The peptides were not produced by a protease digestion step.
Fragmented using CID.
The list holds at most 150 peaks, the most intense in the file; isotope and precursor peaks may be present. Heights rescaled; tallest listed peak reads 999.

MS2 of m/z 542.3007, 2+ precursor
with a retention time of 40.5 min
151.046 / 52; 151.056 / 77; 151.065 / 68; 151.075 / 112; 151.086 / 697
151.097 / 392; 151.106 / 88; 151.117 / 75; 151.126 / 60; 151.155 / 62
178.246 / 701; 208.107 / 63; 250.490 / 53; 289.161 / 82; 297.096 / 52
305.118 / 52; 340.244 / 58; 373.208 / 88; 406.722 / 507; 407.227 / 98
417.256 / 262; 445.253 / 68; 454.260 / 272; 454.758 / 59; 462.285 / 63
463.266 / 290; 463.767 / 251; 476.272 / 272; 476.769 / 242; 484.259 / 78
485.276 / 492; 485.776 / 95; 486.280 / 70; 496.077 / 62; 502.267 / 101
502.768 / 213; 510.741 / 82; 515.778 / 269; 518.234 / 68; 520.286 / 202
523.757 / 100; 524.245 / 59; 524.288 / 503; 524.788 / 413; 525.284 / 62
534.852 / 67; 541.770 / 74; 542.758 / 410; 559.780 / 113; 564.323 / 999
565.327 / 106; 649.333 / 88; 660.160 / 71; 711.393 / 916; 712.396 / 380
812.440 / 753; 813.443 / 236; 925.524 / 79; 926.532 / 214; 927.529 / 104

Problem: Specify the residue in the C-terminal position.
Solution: Arginine (R)

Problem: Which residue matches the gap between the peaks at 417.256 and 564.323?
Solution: The gap equals 147.067 and corresponds to phenylalanine (F), which has a residue mass of 147.068.

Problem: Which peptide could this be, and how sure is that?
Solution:
#1 GTLTFFKNR (99%)

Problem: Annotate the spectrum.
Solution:
  289.161 y2
  373.208 b4
  406.722 y6++
  407.227 y6++ M+1
  417.256 y3
  454.260 y7-H2O++
  454.758 y7-H2O++ M+1
  463.266 y7++
  463.767 y7++ M+1
  502.267 b5-H2O
  524.288 internal TFFK
  564.323 y4
  565.327 y4 M+1
  649.333 b6-H2O
  711.393 y5
  712.396 y5 M+1
  812.440 y6
  813.443 y6 M+1
  925.524 y7